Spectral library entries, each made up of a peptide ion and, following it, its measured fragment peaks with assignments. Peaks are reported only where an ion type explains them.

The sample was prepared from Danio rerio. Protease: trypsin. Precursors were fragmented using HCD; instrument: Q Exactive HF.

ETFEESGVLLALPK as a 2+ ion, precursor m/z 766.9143
147.113 241 y1
203.102 172 a2
213.087 523 b2-H2O
226.155 236 y2-H2O
231.098 287 b2
244.165 999 y2
360.152 316 b3-H2O
489.203 327 b4-H2O
654.451 332 y6
810.546 537 y8
897.577 909 y9
1026.618 793 y10
1155.671 364 y11
P(correct): 0.99

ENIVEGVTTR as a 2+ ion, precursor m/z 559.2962
175.119 123 y1
226.083 188 b2-H2O
244.093 560 b2
339.168 263 b3-H2O
357.175 182 b3
533.307 643 y5
662.346 999 y6
761.414 883 y7
874.503 220 y8
P(correct): 0.99